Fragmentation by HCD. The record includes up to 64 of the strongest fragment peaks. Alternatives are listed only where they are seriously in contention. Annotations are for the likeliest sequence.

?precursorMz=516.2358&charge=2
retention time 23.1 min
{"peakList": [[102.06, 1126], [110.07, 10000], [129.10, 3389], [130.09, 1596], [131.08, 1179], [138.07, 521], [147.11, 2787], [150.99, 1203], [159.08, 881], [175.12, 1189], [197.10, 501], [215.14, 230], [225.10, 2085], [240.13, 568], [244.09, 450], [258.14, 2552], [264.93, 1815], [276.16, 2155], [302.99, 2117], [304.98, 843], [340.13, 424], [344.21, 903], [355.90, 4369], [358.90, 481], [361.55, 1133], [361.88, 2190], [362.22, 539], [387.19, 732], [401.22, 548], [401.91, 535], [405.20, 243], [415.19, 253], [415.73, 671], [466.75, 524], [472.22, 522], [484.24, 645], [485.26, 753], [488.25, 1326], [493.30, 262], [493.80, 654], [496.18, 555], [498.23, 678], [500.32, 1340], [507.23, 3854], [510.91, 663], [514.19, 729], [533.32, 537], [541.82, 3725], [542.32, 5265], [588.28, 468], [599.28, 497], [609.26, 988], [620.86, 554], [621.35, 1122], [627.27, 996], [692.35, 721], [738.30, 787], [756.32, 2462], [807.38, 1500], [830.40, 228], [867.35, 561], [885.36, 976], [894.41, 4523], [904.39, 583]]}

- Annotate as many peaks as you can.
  [(110.07, "imm. H"), (894.41, "y8"), (507.23, "precursor-H2O²⁺"), (129.10, "y1-H2O"), (147.11, "y1"), (258.14, "y2-H2O"), (756.32, "b7"), (276.16, "y2"), (225.10, "b2"), (130.09, "y1-NH3"), (807.38, "y7"), (102.06, "imm. E"), (627.27, "b6"), (609.26, "b6-H2O"), (885.36, "b8"), (738.30, "b7-H2O"), (514.19, "b5"), (692.35, "y6"), (867.35, "b8-H2O"), (496.18, "b5-H2O"), (197.10, "a2"), (599.28, "a6"), (340.13, "b3"), (405.20, "y3")]

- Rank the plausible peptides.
  HSDSSLEEK
P(correct): 0.99

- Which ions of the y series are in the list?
  y1, y2, y3, y6, y7 and y8.